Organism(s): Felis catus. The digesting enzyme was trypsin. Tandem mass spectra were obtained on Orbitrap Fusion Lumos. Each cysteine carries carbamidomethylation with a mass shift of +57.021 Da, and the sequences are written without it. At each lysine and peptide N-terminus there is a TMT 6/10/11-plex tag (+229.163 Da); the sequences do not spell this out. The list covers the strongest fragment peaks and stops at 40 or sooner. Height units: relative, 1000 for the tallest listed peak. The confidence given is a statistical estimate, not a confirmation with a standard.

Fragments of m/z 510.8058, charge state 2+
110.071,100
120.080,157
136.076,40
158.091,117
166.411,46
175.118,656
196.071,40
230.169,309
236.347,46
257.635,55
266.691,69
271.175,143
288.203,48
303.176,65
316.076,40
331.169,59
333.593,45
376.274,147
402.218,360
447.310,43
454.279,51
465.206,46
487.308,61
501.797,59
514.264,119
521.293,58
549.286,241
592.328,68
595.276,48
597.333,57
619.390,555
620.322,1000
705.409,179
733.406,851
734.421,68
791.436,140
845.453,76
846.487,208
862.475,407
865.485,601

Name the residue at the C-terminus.
R, arginine.

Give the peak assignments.
y(1): 175.118
y(2): 288.203
y(5): 619.390
y(6): 734.421
b(2): 402.218
b(3): 549.286
b(4): 620.322
b(5): 733.406
b(6): 846.487
y(1)-NH3: 158.091
y(2)-NH3: 271.175
a(3): 521.293
a(4): 592.328
a(5): 705.409
p-H2O++: 501.797
F immonium: 120.080
cleaved tag: 230.169

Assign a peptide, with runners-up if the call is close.
GDFAIIR [0.95]

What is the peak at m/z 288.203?
m/z 288.203 is due to y(2), that is, the last 2 residues (IR), charge 1+.

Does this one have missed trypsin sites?
No missed sites.